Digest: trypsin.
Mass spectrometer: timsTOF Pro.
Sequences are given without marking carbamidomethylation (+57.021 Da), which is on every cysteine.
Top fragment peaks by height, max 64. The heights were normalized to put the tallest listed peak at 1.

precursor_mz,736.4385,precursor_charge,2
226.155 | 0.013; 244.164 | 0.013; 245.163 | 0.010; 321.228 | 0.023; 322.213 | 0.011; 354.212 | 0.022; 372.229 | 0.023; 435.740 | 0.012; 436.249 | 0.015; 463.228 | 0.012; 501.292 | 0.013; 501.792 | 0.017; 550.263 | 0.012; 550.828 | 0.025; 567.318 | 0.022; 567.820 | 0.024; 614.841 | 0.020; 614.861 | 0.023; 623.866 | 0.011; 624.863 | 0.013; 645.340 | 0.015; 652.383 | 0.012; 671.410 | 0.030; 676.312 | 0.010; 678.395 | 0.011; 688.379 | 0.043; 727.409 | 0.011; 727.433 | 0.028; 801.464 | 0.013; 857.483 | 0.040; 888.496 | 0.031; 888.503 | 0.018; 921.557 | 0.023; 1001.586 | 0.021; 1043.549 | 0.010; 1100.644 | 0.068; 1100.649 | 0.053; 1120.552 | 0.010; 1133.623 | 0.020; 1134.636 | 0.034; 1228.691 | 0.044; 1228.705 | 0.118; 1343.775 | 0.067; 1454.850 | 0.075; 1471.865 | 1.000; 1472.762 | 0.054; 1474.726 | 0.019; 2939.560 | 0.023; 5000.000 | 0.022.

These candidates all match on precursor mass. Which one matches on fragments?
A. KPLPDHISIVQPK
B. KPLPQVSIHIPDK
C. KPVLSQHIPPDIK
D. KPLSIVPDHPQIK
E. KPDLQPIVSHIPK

Choice A, KPLPDHISIVQPK. b and y ions with a match: 18 for A, 5 for B, 3 for C, 5 for D and 6 for E.

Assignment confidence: 99%
Matched peaks: b2 = 226.16; y2 = 244.16; b3-H2O = 321.23; b3-NH3 = 322.21; y3-H2O = 354.21; y3 = 372.23; b8-H2O^2+ = 435.74; int. LPDH = 463.23; b9^2+ = 501.29; int. PDHIS = 550.26; b10^2+ = 550.83; y10^2+ = 567.32; y10^2+ isotope = 567.82; b11^2+ = 614.86; y11^2+ = 623.87; y6 = 671.41; b6 = 688.38; p-H2O^2+ = 727.43; b7 = 801.46; b8 = 888.50; y8 = 921.56; b9 = 1001.59; b10 = 1100.64; y10 = 1133.62; b11 = 1228.71; y12 = 1343.78; p = 1471.87